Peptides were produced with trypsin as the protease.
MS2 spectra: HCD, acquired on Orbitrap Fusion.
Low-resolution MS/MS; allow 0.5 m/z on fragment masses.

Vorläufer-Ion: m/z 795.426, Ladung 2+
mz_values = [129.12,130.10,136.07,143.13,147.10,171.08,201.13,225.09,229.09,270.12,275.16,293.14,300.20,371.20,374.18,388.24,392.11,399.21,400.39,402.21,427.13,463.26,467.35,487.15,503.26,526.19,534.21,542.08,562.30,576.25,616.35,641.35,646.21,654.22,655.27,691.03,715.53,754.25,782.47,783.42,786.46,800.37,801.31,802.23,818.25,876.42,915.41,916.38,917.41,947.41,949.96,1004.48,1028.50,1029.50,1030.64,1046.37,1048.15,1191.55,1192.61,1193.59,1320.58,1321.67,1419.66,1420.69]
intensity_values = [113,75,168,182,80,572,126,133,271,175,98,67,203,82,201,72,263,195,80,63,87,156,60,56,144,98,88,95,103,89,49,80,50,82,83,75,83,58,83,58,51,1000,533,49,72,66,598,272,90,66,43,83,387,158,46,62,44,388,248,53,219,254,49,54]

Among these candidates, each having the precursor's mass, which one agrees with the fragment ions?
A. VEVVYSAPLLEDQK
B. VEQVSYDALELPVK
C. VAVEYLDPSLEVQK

Final answer: C, VAVEYLDPSLEVQK. Count the b and y ions that match: 4 for A, 2 for B and 16 for C.

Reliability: almost certain
Fragment assignments: 147.10: y1, 275.16: y2, 374.18: y3, 503.26: y4, 616.35: y5, 800.37: y7, 915.41: y8, 1028.50: y9, 1191.55: y10, 1320.58: y11, 1419.66: y12, 171.08: b2, 270.12: b3, 399.21: b4, 562.30: b5, 129.12: y1-H2O, 782.47: y7-H2O, 143.13: a2, 371.20: a4, 534.21: a5, 786.46: parent-H2O++, 136.07: imm. Y, 801.31: y7 M+1, 916.38: y8 M+1, 1029.50: y9 M+1, 1192.61: y10 M+1, 1420.69: y12 M+1